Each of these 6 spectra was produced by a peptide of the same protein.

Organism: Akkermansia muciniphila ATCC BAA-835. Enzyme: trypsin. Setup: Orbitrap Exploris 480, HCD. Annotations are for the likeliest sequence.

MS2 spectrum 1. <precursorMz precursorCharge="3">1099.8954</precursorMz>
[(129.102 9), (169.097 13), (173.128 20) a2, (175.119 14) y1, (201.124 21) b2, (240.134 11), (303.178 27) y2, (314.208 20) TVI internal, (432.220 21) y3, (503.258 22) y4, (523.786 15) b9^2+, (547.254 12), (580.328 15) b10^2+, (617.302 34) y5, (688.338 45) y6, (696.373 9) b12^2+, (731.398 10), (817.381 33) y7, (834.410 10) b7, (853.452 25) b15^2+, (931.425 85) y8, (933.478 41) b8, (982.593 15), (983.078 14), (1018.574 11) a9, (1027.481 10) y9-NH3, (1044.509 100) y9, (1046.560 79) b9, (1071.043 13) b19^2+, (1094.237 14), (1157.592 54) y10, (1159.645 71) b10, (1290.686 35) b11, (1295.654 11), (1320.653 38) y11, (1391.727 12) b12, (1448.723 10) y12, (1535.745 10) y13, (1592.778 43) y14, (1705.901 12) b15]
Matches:
1. TVDFRNTVIIMTSNIGSQYILNEANAEQR	0.99

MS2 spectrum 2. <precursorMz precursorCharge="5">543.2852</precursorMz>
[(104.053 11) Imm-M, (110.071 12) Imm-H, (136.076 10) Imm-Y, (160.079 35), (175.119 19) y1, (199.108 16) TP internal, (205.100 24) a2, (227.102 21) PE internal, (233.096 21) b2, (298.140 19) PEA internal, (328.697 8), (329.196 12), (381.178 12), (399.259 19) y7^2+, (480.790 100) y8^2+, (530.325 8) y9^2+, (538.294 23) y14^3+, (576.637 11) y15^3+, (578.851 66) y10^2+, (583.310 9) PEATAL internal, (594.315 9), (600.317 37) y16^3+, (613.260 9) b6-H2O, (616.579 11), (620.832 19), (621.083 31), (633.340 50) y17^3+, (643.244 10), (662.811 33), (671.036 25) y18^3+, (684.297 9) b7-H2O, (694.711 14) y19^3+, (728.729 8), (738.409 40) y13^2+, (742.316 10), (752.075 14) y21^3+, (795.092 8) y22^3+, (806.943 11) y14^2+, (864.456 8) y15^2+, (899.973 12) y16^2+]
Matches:
1. MTPEATALVADHGFDPVYGARPLKR	0.99

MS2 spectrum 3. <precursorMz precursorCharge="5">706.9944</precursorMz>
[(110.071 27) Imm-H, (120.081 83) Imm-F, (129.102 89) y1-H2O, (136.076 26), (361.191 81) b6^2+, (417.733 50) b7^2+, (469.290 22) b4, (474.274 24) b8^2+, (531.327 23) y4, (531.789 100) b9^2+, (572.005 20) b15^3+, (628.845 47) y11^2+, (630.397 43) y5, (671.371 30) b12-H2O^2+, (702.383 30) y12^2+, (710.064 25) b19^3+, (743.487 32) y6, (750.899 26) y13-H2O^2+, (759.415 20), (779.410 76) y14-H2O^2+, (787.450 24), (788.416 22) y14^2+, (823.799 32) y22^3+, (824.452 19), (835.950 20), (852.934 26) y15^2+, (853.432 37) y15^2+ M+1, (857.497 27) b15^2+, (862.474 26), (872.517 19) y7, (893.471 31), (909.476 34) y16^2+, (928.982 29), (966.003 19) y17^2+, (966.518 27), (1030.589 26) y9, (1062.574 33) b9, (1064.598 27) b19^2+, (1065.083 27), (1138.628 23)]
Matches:
1. RAIQHDLLDPLSLKLLEGDFPEGTEIVVREK	0.99

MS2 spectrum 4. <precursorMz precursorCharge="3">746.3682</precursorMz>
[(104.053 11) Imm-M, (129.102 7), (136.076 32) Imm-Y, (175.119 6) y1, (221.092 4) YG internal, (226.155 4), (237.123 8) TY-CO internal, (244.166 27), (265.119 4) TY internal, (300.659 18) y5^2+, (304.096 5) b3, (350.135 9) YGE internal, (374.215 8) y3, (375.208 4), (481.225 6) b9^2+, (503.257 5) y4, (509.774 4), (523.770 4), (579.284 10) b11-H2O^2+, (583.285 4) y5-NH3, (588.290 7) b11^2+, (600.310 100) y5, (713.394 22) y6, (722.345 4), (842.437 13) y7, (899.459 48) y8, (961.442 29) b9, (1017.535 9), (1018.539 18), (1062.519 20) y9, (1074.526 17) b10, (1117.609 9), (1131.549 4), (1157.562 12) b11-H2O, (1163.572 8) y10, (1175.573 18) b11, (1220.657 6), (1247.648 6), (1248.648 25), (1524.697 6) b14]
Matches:
1. MGDLTRASEITYGELPEAQR	0.99

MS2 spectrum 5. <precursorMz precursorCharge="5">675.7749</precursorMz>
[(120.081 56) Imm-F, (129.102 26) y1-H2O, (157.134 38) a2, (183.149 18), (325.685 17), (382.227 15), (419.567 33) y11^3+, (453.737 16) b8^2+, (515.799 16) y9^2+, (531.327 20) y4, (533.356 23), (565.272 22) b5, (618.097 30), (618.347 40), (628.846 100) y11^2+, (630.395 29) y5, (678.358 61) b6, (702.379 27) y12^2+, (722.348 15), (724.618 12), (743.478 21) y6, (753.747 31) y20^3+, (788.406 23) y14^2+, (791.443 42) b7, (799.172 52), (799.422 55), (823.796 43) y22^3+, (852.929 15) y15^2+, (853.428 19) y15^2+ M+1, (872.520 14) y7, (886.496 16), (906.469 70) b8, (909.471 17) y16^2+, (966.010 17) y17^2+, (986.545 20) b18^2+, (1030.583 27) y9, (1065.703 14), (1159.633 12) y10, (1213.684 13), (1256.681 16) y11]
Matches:
1. AIQHDLLDPLSLKLLEGDFPEGTEIVVREK	0.90

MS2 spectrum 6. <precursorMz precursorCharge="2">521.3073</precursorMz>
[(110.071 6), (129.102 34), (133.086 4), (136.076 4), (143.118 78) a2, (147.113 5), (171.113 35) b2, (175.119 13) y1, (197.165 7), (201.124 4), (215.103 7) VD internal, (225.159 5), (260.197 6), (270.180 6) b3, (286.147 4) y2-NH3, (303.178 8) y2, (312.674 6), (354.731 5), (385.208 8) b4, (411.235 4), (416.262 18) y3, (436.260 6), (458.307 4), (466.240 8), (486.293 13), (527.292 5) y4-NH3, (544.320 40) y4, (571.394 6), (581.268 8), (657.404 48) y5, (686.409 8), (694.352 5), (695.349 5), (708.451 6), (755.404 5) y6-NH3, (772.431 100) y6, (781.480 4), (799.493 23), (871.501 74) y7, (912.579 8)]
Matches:
1. GIVDIQLQR	0.99
Likely also present: KILSLPELK (2+, m/z 520.84): y1 147.113, y2 260.197, y4 486.293, y6 686.409, b7 781.480, y7 799.493, y8 912.579

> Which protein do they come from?
Chaperone protein ClpB (clpB, B2UQD4).

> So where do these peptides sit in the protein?
MGDLTRASEITYGELPEAQR (491-510), TVDFRNTVIIMTSNIGSQYILNEANAEQR (709-737), GIVDIQLQR (773-781), MTPEATALVADHGFDPVYGARPLKR (795-819), RAIQHDLLDPLSLKLLEGDFPEGTEIVVREK (819-849), AIQHDLLDPLSLKLLEGDFPEGTEIVVREK (820-849).

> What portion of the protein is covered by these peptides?
That is 113 of 860 residues, so 13%.